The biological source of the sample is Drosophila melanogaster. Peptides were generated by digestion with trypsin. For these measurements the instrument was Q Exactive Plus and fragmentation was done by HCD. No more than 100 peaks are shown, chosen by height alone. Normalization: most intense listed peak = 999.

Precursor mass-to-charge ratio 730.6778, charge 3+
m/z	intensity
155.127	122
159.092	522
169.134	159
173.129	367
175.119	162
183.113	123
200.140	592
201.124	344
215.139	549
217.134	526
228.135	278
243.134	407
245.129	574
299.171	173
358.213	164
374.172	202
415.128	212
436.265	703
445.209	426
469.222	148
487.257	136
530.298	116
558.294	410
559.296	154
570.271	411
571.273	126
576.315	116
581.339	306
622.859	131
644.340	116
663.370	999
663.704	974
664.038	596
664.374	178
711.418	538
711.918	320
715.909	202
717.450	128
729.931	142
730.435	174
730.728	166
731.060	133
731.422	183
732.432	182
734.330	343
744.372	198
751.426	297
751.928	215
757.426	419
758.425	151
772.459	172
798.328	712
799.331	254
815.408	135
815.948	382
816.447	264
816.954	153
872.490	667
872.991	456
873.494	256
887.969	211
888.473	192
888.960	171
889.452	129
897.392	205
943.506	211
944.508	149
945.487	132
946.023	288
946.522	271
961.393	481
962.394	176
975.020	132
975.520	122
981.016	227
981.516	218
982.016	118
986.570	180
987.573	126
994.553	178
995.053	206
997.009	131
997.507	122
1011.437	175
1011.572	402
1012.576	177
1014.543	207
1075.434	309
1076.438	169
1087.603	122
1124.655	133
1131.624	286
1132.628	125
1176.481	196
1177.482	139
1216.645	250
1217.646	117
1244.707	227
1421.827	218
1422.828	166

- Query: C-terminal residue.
  Arginine [R].

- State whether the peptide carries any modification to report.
  Yes, the peptide carries N-ethylmaleimide on C13 and oxidation on M16.

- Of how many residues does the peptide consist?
  Its length is 17 residues.

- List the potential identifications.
  AKPFEAIWATNYC(nem)TFM(ox)R
Match confidence: near certain

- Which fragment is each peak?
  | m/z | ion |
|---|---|
| 175.119 | y1 |
| 469.222 | y3 |
| 570.271 | y4 |
| 798.328 | y5 |
| 961.393 | y6 |
| 1075.434 | y7 |
| 1176.481 | y8 |
| 200.140 | b2 |
| 644.340 | b6 |
| 757.426 | b7 |
| 943.506 | b8 |
| 1014.543 | b9 |
| 558.294 | b10^2 |
| 734.330 | y5-64 |
| 897.392 | y6-64 |
| 1011.437 | y7-64 |
| 183.113 | b2-17 |
| 374.172 | internal-PFE |
| 445.209 | internal-PFEA |
| 744.372 | internal-PFEAIW |
| 159.092 | imm. W |
| 571.273 | y4 isotope |
| 758.425 | b7 isotope |
| 799.331 | y5 isotope |
| 944.508 | b8 isotope |
| 962.394 | y6 isotope |
| 1076.438 | y7 isotope |
| 1177.482 | y8 isotope |